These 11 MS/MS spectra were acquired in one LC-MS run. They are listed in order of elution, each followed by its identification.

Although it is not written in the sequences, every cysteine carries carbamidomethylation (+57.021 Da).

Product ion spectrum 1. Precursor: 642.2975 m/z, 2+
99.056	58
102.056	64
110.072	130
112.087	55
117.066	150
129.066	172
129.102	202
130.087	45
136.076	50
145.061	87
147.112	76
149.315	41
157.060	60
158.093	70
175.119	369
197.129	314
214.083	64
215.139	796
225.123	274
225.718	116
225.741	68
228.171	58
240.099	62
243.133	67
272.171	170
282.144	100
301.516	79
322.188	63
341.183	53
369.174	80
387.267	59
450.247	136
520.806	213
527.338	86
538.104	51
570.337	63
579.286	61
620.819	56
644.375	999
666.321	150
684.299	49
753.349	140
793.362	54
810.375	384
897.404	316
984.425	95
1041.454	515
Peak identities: 102.06 a1 | 112.09 immonium R-NH3 | 117.07 int. GS-CO | 145.06 int. GS | 158.09 y1-NH3 | 175.12 y1 | 215.14 a2 | 225.12 b2-H2O | 243.13 b2 | 282.14 b3-H2O | 322.19 y2 | 369.17 b4-H2O | 450.25 y3 | 579.29 y4 | 666.32 y5 | 753.35 y6 | 793.36 y7-NH3 | 810.38 y7 | 897.40 y8 | 984.43 y9 | 1041.45 y10
Best match: EIGSSGSSEQFR
Confidence in the match: 99%
Not ruled out: n/a
Neutral mass: 1282.580 Da

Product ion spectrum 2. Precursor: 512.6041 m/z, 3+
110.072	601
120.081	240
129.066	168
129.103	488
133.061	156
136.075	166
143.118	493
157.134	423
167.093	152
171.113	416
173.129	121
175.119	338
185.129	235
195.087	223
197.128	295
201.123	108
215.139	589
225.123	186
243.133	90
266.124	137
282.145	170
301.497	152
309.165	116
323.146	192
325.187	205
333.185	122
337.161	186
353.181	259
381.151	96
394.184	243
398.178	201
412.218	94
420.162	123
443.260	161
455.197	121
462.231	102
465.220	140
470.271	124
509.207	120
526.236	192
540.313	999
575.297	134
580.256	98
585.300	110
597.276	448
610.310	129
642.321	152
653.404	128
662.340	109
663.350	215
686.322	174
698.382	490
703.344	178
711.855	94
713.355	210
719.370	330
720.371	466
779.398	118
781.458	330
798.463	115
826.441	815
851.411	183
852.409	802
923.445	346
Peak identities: 110.07 immonium H | 133.06 y1 | 157.13 a2 | 185.13 b2 | 266.12 int. AGH | 323.15 int. AGHG | 337.16 int. AAGH | 381.15 y4-NH3 | 398.18 y4 | 455.20 y5 | 470.27 b4 | 509.21 y6-NH3 | 526.24 y6 | 597.28 y7 | 698.38 b6 | 703.34 y14-NH3^2+ | 711.86 y14^2+ | 826.44 b7
Best match: LAERVEQIAAGHGAN
Confidence in the match: 99%
Not ruled out: n/a
Neutral mass: 1534.790 Da

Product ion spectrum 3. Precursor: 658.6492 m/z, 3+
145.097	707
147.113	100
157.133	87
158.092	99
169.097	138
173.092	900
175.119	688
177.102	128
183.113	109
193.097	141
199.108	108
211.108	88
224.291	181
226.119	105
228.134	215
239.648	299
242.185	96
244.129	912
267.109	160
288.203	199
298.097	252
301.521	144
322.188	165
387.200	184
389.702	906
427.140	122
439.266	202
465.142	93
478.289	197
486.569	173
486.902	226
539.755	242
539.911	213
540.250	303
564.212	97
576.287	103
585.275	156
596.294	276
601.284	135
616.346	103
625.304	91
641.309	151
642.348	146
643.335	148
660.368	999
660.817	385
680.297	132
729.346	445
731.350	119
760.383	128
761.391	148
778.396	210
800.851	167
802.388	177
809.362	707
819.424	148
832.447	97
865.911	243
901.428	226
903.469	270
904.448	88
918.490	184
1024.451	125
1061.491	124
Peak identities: 145.10 a2 | 158.09 y1-NH3 | 173.09 b2 | 175.12 y1 | 226.12 b3-H2O | 228.13 int. LGG | 239.65 y3^2+ | 244.13 b3 | 267.11 int. HE | 298.10 int. CH | 322.19 y2 | 389.70 y6^2+ | 427.14 int. CHE | 478.29 y3 | 539.76 y10^2+ | 576.29 y4-NH3 | 596.29 y11^2+ | 601.28 y16^3+ | 660.82 y12^2+ | 729.35 y13^2+ | 760.38 y6-H2O | 778.40 y6 | 800.85 y14-NH3^2+ | 809.36 y14^2+ | 865.91 y15^2+ | 901.43 y16^2+
Best match: TAALCHELGGADGQDRFR
Confidence in the match: 99%
Not ruled out: n/a
Neutral mass: 1972.926 Da

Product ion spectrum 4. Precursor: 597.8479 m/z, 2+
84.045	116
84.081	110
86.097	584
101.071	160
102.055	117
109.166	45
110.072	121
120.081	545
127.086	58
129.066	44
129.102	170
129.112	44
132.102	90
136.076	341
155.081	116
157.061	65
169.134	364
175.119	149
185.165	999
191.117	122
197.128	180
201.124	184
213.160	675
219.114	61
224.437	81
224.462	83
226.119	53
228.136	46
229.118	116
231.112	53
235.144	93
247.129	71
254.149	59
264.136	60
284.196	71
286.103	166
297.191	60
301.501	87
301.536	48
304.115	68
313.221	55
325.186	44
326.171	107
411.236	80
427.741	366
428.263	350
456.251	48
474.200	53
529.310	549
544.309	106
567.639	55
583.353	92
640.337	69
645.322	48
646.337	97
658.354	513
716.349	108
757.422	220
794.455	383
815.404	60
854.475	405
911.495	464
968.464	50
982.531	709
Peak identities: 84.05 immonium E-H2O | 86.10 immonium L/I | 101.07 int. AG-CO | 102.06 immonium E | 127.09 int. GP-CO | 129.07 int. AG | 129.11 immonium R | 155.08 int. GP | 169.13 int. PV-CO | 175.12 y1 | 185.17 a2 | 197.13 int. PV | 201.12 int. VE-CO | 213.16 b2 | 226.12 int. AGP | 229.12 int. VE | 254.15 int. GPV | 284.20 b3 | 325.19 int. AGPV | 326.17 int. PVE | 411.24 y4-NH3 | 427.74 y8^2+ | 428.26 y4 | 456.25 y9^2+ | 529.31 y5 | 640.34 y6-H2O | 658.35 y6 | 757.42 y7 | 854.48 y8 | 911.50 y9 | 982.53 y10
Best match: VLAGPVETPVGR
Confidence in the match: 99%
Not ruled out: n/a
Neutral mass: 1193.681 Da

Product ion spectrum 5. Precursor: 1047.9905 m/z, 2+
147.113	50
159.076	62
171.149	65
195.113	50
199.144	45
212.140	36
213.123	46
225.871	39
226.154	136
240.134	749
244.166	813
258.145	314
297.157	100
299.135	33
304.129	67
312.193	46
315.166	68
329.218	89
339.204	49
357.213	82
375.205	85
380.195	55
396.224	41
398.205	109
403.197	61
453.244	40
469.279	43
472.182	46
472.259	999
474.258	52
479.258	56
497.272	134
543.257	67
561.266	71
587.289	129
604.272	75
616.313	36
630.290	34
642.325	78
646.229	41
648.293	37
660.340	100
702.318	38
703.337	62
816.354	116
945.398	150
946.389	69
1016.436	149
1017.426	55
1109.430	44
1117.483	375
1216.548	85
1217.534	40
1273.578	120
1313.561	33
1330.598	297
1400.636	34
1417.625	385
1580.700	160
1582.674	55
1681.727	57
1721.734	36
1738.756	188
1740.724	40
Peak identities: 147.11 y1 | 159.08 b2 | 171.15 int. VV-CO | 199.14 int. VV | 226.15 y2-H2O | 240.13 b3-H2O | 244.17 y2 | 258.15 b3 | 315.17 int. GGVT | 329.22 a4 | 339.20 b4-H2O | 357.21 b4 | 375.21 y3 | 396.22 b5-H2O | 472.26 y4 | 497.27 b6-H2O | 587.29 y5 | 660.34 b7-H2O | 702.32 y6 | 816.35 y7 | 945.40 y8 | 1016.44 y9 | 1117.48 y10 | 1216.55 y11 | 1273.58 y12 | 1313.56 y13-NH3 | 1330.60 y13 | 1417.63 y14 | 1580.70 y15 | 1681.73 y16 | 1721.73 y17-NH3 | 1738.76 y17
Best match: GTVVGTYSGGVTAENDDPMPK
Confidence in the match: 99%
Not ruled out: n/a
Neutral mass: 2093.966 Da

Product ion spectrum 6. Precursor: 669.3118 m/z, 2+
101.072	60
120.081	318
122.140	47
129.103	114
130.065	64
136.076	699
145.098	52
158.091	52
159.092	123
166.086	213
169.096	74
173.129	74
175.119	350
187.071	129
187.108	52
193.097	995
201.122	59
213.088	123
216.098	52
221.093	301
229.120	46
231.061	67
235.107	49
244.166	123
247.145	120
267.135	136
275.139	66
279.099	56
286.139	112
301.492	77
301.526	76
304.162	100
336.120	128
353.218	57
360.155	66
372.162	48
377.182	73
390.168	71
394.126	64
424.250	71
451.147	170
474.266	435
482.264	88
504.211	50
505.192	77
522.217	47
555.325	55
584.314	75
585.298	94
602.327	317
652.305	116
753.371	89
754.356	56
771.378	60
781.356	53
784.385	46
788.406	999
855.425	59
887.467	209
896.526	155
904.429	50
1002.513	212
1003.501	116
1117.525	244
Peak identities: 101.07 immonium Q | 136.08 immonium Y | 158.09 y1-NH3 | 159.09 immonium W | 175.12 y1 | 193.10 a2 | 221.09 b2 | 231.06 int. DD | 279.10 int. YD | 304.16 y2 | 336.12 b3 | 394.13 int. YDD | 451.15 b4 | 474.27 y4 | 584.31 y5-H2O | 585.30 y5-NH3 | 602.33 y5 | 771.38 y6-NH3 | 788.41 y6 | 887.47 y7 | 1117.53 y9
Best match: GYDDVWQGLER
Confidence in the match: 99%
Not ruled out: n/a
Species: Streptomyces peucetius | Neutral mass: 1336.609 Da

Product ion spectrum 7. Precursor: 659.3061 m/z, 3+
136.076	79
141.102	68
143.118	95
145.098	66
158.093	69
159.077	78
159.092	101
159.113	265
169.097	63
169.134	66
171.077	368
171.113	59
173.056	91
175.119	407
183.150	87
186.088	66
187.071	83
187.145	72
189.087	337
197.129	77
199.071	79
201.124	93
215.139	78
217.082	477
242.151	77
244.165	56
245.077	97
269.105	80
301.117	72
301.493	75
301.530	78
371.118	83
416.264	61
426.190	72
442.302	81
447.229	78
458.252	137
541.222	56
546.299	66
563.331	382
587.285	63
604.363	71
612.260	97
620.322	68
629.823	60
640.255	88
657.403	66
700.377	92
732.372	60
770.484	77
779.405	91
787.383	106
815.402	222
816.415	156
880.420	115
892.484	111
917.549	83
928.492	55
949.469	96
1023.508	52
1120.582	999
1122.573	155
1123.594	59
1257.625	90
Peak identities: 143.12 int. GI-CO | 158.09 y1-NH3 | 159.08 int. DA-CO | 171.11 int. GI | 173.06 int. DG | 175.12 y1 | 186.09 int. GQ | 187.07 int. DA | 187.15 int. LT-CO | 189.09 a2 | 197.13 int. LT-H2O | 199.07 b2-H2O | 215.14 int. LT | 217.08 b2 | 242.15 int. GIA | 269.11 int. MH | 301.12 int. DGQ | 416.26 y4 | 546.30 y5-NH3 | 563.33 y5 | 620.32 y11-H2O^2+ | 779.41 y7 | 787.38 y14^2+ | 880.42 y16^2+ | 892.48 y8 | 1120.58 y10
Best match: TDADGQMHPMLTDFGIAR
Confidence in the match: 99%
Not ruled out: n/a
Species: Streptomyces peucetius | Neutral mass: 1974.896 Da

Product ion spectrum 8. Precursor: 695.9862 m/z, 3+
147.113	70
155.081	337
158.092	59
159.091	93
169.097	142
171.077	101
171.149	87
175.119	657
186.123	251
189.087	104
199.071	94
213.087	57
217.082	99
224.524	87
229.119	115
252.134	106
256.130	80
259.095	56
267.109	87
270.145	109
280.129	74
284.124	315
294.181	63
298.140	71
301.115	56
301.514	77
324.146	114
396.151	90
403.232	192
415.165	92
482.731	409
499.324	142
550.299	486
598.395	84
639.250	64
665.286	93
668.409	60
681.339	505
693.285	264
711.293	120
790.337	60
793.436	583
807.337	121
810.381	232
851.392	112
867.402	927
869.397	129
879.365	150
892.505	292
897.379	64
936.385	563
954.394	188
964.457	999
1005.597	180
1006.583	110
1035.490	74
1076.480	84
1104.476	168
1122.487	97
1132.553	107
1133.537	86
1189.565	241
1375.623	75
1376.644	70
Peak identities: 155.08 int. GP | 158.09 y1-NH3 | 159.09 immonium W | 169.10 int. PA | 175.12 y1 | 189.09 a2 | 199.07 b2-H2O | 217.08 b2 | 229.12 int. VE | 267.11 int. EH | 284.12 int. PGE | 298.14 b3-H2O | 324.15 int. HW | 396.15 int. EEH | 403.23 y3 | 415.17 int. PGEM | 482.73 y8^2+ | 550.30 y4 | 681.34 y5 | 693.29 b6-H2O | 711.29 b6 | 810.38 y6 | 867.40 y7 | 879.37 b7-H2O | 897.38 b7 | 936.39 b8-H2O | 954.39 b8 | 964.46 y8 | 1035.49 y9 | 1104.48 b10-H2O | 1122.49 b10 | 1132.55 y10 | 1189.57 y11
Best match: ESVEEHWGPAPGEMFLDR
Confidence in the match: 99%
Not ruled out: n/a
Neutral mass: 2084.937 Da

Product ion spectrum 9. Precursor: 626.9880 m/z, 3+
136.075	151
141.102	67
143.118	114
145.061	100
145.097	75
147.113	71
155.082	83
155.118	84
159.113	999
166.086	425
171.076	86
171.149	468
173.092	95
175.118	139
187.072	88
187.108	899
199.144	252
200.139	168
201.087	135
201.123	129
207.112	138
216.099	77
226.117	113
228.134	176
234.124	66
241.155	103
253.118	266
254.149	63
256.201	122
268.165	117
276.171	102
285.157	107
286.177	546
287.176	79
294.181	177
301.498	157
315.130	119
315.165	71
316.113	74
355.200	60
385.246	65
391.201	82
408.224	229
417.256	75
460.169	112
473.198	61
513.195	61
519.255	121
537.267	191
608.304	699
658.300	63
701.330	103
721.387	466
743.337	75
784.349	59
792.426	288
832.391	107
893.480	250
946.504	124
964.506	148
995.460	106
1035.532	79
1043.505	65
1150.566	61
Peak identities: 145.06 int. SG | 145.10 int. AT-CO | 147.11 y1 | 155.08 int. AT-H2O | 159.11 a2 | 171.15 int. VV-CO | 173.09 int. AT | 187.07 int. DA | 187.11 b2 | 199.14 int. VV | 201.09 int. AE | 216.10 int. SGA | 268.17 b3-H2O | 276.17 y2-H2O | 286.18 b3 | 294.18 y2 | 315.13 int. AEN | 315.17 int. VSGA | 316.11 int. AED | 385.25 b4 | 391.20 y3-NH3 | 408.22 y3 | 519.26 y4-H2O | 537.27 y4 | 608.30 y5 | 721.39 y6 | 792.43 y7 | 893.48 y8 | 946.50 y9-H2O | 964.51 y9 | 1150.57 y11
Best match: SVVVSGAEDAATAIAENFK
Confidence in the match: 99%
Not ruled out: n/a
Neutral mass: 1877.942 Da

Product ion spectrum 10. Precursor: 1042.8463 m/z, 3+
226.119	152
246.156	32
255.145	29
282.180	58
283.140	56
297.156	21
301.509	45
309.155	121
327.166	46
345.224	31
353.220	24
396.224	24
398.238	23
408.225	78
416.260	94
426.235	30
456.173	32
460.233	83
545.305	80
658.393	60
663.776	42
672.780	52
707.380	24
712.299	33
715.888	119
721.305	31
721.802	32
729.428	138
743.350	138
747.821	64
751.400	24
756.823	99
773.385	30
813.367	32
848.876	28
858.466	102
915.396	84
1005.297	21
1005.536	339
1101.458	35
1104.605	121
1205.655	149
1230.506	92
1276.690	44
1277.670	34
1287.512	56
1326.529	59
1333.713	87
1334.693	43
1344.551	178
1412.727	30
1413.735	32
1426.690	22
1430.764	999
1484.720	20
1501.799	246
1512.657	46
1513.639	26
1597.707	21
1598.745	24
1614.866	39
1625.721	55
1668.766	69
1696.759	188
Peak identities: 226.12 int. GPA | 246.16 y2 | 282.18 int. PAL | 283.14 int. GGPA | 297.16 int. APGA | 327.17 int. PGAT | 345.22 y3 | 353.22 int. PALA | 416.26 y4 | 426.24 int. PGATV | 456.17 int. PADGD | 460.23 b4 | 545.31 y5 | 658.39 y6 | 663.78 b14-H2O^2+ | 672.78 b14^2+ | 707.38 y14-NH3^2+ | 712.30 b15-H2O^2+ | 715.89 y14^2+ | 721.31 b15^2+ | 721.80 b15^2+ isotope | 729.43 y7 | 743.35 b7 | 747.82 b16-H2O^2+ | 751.40 y15^2+ | 756.82 b16^2+ | 813.37 b17^2+ | 848.88 b18^2+ | 858.47 y8 | 915.40 b9 | 1005.54 y9 | 1101.46 b11 | 1104.61 y10 | 1205.66 y11 | 1230.51 b12 | 1276.69 y12 | 1287.51 b13 | 1326.53 b14-H2O | 1333.71 y13 | 1344.55 b14 | 1413.74 y14-NH3 | 1430.76 y14 | 1501.80 y15 | 1512.66 b16 | 1614.87 y16 | 1625.72 b17 | 1668.77 a18 | 1696.76 b18
Best match: TAMRPADGDEGEGGPALAPGATVFEAIEAVAR
Confidence in the match: 99%
Not ruled out: n/a
Neutral mass: 3125.517 Da

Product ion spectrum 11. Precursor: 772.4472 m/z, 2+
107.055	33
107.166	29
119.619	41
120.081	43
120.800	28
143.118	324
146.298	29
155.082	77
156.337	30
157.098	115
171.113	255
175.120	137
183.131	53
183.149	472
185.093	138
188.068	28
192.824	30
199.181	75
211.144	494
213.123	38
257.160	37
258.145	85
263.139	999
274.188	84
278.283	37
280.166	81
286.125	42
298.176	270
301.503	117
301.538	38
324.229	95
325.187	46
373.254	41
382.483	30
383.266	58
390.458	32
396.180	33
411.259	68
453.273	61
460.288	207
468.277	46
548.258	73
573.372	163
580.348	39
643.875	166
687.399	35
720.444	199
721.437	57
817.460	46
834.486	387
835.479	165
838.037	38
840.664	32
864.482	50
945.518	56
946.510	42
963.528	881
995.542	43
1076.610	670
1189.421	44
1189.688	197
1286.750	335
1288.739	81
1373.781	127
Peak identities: 120.08 immonium F | 143.12 a2 | 157.10 int. SP-CO | 171.11 b2 | 175.12 y1 | 183.15 int. PL-CO | 185.09 int. SP | 211.14 int. PL | 257.16 y2-NH3 | 258.15 b3 | 274.19 y2 | 280.17 int. SPL-H2O | 298.18 int. SPL | 324.23 int. PLI | 373.25 y3 | 411.26 int. SPLI | 453.27 int. PLIE | 460.29 y4 | 573.37 y5 | 643.88 y11^2+ | 687.40 y12^2+ | 720.44 y6 | 817.46 y7-NH3 | 834.49 y7 | 945.52 y8-H2O | 946.51 y8-NH3 | 963.53 y8 | 1076.61 y9 | 1189.69 y10 | 1286.75 y11 | 1373.78 y12
Best match: AVSPLIENFLSVVR
Confidence in the match: 99%
Not ruled out: n/a
Species: Streptomyces peucetius | Neutral mass: 1542.880 Da

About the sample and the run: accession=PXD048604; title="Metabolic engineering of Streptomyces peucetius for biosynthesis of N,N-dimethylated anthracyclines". Species sampled: Streptomyces peucetius subsp. caesius. Digestion protease: trypsin. Which instrument and fragmentation? Q Exactive HF and HCD.